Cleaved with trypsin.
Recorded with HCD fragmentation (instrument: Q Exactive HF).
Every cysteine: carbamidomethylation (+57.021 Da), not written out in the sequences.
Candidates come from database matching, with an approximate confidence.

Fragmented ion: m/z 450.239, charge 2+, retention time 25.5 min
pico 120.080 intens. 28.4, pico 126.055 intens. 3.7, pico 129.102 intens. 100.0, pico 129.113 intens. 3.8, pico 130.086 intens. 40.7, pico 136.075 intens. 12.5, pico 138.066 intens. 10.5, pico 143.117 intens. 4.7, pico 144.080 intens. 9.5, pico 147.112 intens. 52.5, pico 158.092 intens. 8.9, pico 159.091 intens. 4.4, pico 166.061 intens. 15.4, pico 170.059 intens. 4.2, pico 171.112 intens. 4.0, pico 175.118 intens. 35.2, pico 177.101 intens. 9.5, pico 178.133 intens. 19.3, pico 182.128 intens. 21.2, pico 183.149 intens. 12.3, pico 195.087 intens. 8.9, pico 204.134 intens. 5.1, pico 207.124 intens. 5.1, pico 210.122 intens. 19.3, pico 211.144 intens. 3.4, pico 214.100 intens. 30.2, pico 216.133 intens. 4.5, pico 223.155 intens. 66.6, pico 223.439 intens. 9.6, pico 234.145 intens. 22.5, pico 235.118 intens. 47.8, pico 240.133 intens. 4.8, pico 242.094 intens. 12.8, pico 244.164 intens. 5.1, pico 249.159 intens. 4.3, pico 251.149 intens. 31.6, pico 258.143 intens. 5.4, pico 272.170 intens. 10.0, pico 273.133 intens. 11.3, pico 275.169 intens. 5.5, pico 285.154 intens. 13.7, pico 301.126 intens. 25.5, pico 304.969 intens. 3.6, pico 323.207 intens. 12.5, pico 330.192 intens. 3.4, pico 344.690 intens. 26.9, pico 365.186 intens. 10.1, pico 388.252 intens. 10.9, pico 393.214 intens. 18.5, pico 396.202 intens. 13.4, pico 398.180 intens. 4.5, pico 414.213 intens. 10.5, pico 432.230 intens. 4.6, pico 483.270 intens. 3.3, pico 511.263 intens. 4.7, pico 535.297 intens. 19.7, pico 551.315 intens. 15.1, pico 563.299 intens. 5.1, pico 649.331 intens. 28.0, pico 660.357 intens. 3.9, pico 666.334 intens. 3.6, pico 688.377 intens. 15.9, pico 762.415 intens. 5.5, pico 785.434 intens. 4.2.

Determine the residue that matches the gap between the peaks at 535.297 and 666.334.
The observed gap, 131.037, agrees with the residue mass of methionine (M), 131.040.

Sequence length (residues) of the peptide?
The peptide has 8 residues.

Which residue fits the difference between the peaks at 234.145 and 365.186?
The step is 131.041; methionine (M) has residue mass 131.040 and matches it.

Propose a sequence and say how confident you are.
HIGLNMSK (very high)

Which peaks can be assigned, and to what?
129.102 → y1-H2O
223.155 → a2
147.112 → y1
130.086 → y1-NH3
251.149 → b2
649.331 → y6
234.145 → y2
535.297 → b5
285.154 → GLN internal
365.186 → y3
762.415 → y7
216.133 → y2-H2O
666.334 → b6